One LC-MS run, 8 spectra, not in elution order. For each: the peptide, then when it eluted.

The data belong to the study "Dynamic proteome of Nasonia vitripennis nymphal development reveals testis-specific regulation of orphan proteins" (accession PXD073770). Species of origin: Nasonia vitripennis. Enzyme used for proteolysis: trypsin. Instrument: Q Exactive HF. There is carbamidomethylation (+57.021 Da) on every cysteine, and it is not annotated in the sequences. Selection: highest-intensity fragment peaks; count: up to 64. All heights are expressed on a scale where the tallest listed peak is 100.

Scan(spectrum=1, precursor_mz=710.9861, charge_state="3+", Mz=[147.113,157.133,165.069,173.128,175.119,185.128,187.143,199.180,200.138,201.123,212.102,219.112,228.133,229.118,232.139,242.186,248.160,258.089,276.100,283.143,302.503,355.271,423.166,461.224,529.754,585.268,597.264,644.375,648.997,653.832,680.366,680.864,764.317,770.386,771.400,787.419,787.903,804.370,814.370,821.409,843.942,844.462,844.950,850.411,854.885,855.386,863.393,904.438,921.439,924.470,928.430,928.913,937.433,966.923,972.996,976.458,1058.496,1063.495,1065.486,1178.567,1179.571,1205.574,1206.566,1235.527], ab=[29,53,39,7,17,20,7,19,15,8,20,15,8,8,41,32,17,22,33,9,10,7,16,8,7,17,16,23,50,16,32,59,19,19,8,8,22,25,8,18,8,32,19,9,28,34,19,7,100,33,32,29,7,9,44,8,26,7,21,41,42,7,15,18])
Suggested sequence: M[Oxidation]QFTCEIFHPNIYSDGR 0.99
Labelled peaks: 175.12: y1 | 212.10: b2-CH4SO | 232.14: y2 | 258.09: b2-H2O | 276.10: b2 | 423.17: b3 | 461.22: y8++ | 529.75: y9++ | 597.26: y5 | 804.37: y13++ | 854.89: y14++ | 855.39: y14++ isotope | 921.44: y8 | 928.43: y15++ | 1058.50: y9 | 1205.57: y10
Elution time: 63.5 minutes

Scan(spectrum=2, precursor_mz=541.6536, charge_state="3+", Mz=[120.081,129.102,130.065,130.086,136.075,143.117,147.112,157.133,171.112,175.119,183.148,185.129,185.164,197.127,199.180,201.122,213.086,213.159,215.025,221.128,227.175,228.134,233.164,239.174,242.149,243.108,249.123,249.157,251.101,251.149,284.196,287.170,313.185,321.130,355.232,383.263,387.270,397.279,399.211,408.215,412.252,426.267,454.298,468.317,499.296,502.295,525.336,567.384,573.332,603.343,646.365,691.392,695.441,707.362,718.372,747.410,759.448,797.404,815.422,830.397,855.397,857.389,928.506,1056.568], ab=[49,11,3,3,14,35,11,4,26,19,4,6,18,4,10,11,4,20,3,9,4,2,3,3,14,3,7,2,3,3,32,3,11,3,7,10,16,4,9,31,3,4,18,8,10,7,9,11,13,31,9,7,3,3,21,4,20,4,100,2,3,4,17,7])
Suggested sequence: AVLVALQLPDTDLVR 0.99
Labelled peaks: 143.12: a2 | 157.13: internal-AL-CO | 171.11: b2 | 175.12: y1 | 185.13: internal-AL | 185.16: internal-VL-CO | 213.09: internal-PD | 213.16: internal-VL | 242.15: internal-LQ | 284.20: b3 | 313.19: internal-ALQ | 355.23: internal-LQL | 383.26: b4 | 387.27: y3 | 397.28: internal-LVAL | 399.21: y7-H2O++ | 408.22: y7++ | 412.25: internal-VALQ | 426.27: internal-ALQL | 454.30: b5 | 502.30: y4 | 567.38: b6 | 603.34: y5 | 695.44: b7 | 718.37: y6 | 815.42: y7 | 928.51: y8 | 1056.57: y9
Elution time: 83.1 minutes

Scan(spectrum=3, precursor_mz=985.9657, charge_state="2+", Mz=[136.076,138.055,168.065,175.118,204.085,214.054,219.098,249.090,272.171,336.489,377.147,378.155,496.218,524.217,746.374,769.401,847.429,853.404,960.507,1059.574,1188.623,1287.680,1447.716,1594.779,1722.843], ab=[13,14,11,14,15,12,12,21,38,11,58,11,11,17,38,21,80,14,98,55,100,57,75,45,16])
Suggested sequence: TM[Oxidation]QFCVEVLTSANTTPR 0.99
Labelled peaks: 175.12: y1 | 249.09: b2 | 272.17: y2 | 377.15: b3 | 496.22: a4 | 524.22: b4 | 746.37: y7 | 847.43: y8 | 853.40: y15-NH3++ | 960.51: y9 | 1059.57: y10 | 1188.62: y11 | 1287.68: y12 | 1447.72: y13 | 1594.78: y14 | 1722.84: y15
Elution time: 66.2 minutes

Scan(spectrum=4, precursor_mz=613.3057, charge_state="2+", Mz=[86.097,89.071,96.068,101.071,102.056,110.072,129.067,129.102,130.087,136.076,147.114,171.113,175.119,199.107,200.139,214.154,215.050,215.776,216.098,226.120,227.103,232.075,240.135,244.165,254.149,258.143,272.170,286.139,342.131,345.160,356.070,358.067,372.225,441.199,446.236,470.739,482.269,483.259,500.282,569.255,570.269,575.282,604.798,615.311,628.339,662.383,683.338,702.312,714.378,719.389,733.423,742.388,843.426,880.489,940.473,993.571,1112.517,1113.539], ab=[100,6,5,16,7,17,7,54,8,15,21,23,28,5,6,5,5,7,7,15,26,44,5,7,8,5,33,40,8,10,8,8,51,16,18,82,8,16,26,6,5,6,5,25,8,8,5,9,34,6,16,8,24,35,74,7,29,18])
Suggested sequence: IGDPEVDQPQK 0.99
Labelled peaks: 86.10: imm L/I | 101.07: imm Q | 102.06: imm E | 129.10: y1-H2O | 130.09: y1-NH3 | 147.11: y1 | 171.11: b2 | 199.11: internal-PE-CO | 226.12: internal-QP | 227.10: internal-PE | 258.14: a3 | 286.14: b3 | 342.13: internal-DPE | 372.23: y3 | 441.20: internal-DPEV | 470.74: y8++ | 482.27: y4-H2O | 483.26: y4-NH3 | 500.28: y4 | 569.26: internal-PEVDQ | 604.80: precursor-NH3++ | 615.31: y5 | 714.38: y6 | 843.43: y7 | 940.47: y8 | 1112.52: y10
Elution time: 24.9 minutes

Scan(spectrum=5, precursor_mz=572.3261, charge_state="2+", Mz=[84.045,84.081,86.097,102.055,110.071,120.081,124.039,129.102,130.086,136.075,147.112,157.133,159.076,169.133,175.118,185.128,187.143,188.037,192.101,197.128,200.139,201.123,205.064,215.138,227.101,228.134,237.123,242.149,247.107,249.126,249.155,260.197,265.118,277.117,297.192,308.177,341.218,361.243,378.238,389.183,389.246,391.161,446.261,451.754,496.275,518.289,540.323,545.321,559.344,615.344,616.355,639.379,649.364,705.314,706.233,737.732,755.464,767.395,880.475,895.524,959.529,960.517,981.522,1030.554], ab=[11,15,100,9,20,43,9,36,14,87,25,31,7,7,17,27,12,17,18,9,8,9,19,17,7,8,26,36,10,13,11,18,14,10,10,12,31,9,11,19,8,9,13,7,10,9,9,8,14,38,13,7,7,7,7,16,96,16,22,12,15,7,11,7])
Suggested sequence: LAGM[Oxidation]PVLGEIK 0.99
Labelled peaks: 84.05: imm E-H2O | 84.08: imm K-NH3 | 86.10: imm L/I | 102.06: imm E | 129.10: y1-H2O | 130.09: y1-NH3 | 147.11: y1 | 157.13: a2 | 185.13: b2 | 242.15: b3 | 260.20: y2 | 378.24: y7++ | 389.18: b4 | 446.26: y4 | 451.75: y8++ | 496.28: internal-PVLGE | 540.32: precursor-CH4SO++ | 559.34: y5 | 755.46: y7 | 895.52: y9-CH4SO | 959.53: y9 | 1030.55: y10
Elution time: 50.9 minutes

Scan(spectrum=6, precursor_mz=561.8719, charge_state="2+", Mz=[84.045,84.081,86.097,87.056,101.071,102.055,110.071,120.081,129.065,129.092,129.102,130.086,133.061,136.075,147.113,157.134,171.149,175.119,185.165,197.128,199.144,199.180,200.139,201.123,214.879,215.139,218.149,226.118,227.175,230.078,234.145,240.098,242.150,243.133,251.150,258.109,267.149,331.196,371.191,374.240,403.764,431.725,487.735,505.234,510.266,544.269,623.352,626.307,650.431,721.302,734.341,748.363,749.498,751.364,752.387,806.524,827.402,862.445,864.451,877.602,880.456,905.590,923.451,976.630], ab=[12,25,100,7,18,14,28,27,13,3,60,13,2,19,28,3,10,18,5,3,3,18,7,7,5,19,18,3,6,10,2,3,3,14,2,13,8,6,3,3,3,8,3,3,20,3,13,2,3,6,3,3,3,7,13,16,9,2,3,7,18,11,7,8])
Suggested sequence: IVRPALVGVAK 0.99
Labelled peaks: 84.08: imm K-NH3 | 86.10: imm L/I | 129.10: y1-H2O | 130.09: y1-NH3 | 147.11: y1 | 185.17: a2 | 200.14: y2-H2O | 201.12: y2-NH3 | 218.15: y2 | 374.24: y4 | 403.76: b8++ | 650.43: b6 | 749.50: b7 | 806.52: b8 | 877.60: a9 | 905.59: b9 | 976.63: b10
Likely interfering peptide: LEQEIATYR (2+), giving 175.12: y1 | 243.13: b2 | 371.19: b3 | 510.27: y4 | 623.35: y5 | 752.39: y6 | 880.46: y7
Elution time: 35.3 minutes

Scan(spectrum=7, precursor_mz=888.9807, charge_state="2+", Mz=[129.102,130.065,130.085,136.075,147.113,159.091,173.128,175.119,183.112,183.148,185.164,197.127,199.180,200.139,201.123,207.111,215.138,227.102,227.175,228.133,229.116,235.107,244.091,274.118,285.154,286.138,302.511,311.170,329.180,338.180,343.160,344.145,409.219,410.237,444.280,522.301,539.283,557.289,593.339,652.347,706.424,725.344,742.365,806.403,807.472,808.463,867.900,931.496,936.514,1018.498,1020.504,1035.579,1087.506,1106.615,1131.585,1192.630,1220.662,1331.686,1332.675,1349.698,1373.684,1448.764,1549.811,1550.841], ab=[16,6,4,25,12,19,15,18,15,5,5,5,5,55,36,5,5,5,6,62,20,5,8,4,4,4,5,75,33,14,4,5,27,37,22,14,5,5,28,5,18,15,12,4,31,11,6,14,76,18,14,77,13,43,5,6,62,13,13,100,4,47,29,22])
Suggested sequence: NLTVENAVETLALAYR 0.99
Labelled peaks: 136.08: imm Y | 173.13: internal-TV-CO | 175.12: y1 | 183.11: internal-TV-H2O | 197.13: internal-LT-H2O | 200.14: a2 | 201.12: internal-TV | 207.11: internal-AY-CO | 215.14: internal-LT | 228.13: b2 | 229.12: internal-VE | 235.11: internal-AY | 244.09: internal-EN | 285.15: internal-NAV | 311.17: b3-H2O | 329.18: b3 | 338.18: y2 | 343.16: internal-VEN | 409.22: y3 | 410.24: b4-H2O | 522.30: y4 | 539.28: b5-H2O | 557.29: b5 | 593.34: y5 | 706.42: y6 | 725.34: b7-NH3 | 742.37: b7 | 807.47: y7 | 936.51: y8 | 1035.58: y9 | 1106.62: y10 | 1220.66: y11 | 1331.69: y12-H2O | 1332.68: y12-NH3 | 1349.70: y12 | 1448.76: y13 | 1549.81: y14
Elution time: 85.6 minutes

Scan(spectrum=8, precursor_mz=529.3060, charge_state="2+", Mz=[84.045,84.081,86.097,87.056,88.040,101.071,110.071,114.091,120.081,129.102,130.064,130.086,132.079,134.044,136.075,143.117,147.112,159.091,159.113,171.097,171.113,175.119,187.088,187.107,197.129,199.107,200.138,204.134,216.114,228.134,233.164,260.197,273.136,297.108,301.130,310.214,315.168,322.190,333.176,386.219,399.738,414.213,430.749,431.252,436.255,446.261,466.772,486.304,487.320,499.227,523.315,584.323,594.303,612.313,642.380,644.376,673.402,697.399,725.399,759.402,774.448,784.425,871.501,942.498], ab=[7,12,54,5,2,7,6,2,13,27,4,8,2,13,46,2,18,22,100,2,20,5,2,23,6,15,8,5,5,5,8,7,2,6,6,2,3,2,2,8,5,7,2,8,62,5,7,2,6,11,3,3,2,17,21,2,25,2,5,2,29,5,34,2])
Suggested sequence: SVPTWNILK 0.99
Labelled peaks: 84.08: imm K-NH3 | 86.10: imm L/I | 87.06: imm N | 129.10: y1-H2O | 130.09: y1-NH3 | 147.11: y1 | 159.09: imm W | 159.11: a2 | 187.11: b2 | 197.13: internal-VP | 199.11: internal-PT | 260.20: y2 | 273.14: internal-WN-CO | 301.13: internal-WN | 436.26: y7++ | 487.32: y4 | 499.23: internal-PTWN | 612.31: internal-PTWNI | 673.40: y5 | 725.40: internal-PTWNIL | 774.45: y6 | 871.50: y7
Likely interfering peptide: LGGWPVLEGK (2+), giving 171.11: b2 | 204.13: y2 | 228.13: b3 | 333.18: y3 | 414.21: b4 | 446.26: y4 | 642.38: y6 | 942.50: y9
Elution time: 66.5 minutes